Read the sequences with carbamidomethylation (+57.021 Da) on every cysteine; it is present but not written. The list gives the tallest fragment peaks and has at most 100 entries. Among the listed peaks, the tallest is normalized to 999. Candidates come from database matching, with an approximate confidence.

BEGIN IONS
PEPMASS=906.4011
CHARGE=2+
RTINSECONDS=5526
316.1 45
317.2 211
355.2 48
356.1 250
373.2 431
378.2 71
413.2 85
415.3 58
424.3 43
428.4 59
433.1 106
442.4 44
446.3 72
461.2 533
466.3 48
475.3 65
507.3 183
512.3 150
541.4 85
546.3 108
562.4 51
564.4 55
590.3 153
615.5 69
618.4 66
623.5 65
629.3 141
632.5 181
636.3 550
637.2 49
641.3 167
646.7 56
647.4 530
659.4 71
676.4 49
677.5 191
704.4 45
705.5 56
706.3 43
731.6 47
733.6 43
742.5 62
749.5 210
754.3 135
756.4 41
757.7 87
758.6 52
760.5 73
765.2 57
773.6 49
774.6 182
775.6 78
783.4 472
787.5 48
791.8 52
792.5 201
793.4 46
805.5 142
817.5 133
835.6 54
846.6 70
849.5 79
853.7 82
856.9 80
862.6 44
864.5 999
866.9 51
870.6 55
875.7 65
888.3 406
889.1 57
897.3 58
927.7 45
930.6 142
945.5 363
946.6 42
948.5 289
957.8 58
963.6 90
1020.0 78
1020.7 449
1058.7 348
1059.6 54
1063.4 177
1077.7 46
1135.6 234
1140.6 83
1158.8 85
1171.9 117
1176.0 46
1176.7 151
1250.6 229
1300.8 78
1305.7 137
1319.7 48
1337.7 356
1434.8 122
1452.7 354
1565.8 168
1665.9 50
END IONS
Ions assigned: 378.2 y3 +CAK, 507.3 y4 +E, 636.3 y5 +E, 749.5 y6 +I, 864.5 y7 +D, 963.6 y8 +V, 1020.7 y9 +G, 1135.6 y10 +D, 1250.6 y11 +D, 1337.7 y12 +S, 1452.7 y13 +D, 1565.8 y14 +I, 783.4 y14++, 856.9 y15++ +F, 475.3 b4, 562.4 b5 +S, 677.5 b6 +D, 792.5 b7 +D, 849.5 b8 +G, 948.5 b9 +V, 1063.4 b10 +D, 1176.7 b11 +I, 1305.7 b12 +E, 1434.8 b13 +E, 1665.9 b15 +CA, 618.4 y5-H2O, 846.6 y7-H2O, 1319.7 y12-H2O, 659.4 b6-H2O, 930.6 b9-H2O, 1158.8 b11-H2O, 774.6 b7-H2O or y14-H2O++, 637.2 y5 13C, 793.4 b7 13C
Match: VFIDSDDGVDIEECAK
Estimated probability: 99%
Calculated mass: 1810.7931 Da
Precursor error: -3.0 ppm
Share of listed intensity explained: 48%
From protein: Ribosome maturation factor RimP (rimP, P32726)
Precursor neutral mass: 1810.788 Da

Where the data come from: The sample material stems from Bacillus subtilis subsp. subtilis str. 168. Conditions of this sample: strain: 168 trp+; material: cells; extract: trypsin digest; method: LTQ Orbitrap Elite, CID. Digestion of the proteins employed trypsin. Fragmentation by CID. Fragments were measured at unit resolution, so match them within 0.5 m/z.